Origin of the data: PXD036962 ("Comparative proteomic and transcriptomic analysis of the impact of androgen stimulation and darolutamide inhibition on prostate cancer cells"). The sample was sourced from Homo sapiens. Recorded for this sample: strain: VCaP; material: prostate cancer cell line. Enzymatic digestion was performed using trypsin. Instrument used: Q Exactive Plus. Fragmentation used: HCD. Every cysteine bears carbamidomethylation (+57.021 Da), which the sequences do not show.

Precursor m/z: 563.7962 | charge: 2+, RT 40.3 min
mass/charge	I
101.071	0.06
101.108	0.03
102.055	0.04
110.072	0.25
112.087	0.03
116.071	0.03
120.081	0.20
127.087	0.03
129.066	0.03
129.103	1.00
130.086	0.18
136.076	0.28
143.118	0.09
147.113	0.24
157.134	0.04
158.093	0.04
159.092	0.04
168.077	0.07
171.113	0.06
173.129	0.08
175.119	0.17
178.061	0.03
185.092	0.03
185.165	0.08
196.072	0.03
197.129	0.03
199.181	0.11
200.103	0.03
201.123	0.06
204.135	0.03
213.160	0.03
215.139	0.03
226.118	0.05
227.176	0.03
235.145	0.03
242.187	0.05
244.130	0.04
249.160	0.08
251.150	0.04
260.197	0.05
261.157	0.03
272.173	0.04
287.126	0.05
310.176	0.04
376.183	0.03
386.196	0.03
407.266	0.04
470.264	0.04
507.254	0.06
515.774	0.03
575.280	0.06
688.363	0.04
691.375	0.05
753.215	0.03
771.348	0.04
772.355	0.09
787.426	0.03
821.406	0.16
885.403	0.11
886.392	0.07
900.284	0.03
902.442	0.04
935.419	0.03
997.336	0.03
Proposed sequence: LKSEM(ox)DFLK 99%
PTMs: oxidation on M5 | Cleavages seen: 5 of 8 | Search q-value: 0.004 | Protein match: RAB11-binding protein RELCH (RELCH, Q9P260) | Position in protein: 383-391 | Taxon: Homo sapiens | Observed mass: 1125.578 Da
Annotation: 129.103 is y1-H2O+ | 147.113 is y1+ | 120.081 is immonium F | 130.086 is y1-NH3+ | 821.406 is y7-CH4SO+ | 885.403 is y7+ | 507.254 is y8++ | 242.187 is b2+ | 260.197 is y2+ | 407.266 is y3+ | 102.055 is immonium E | 101.108 is immonium K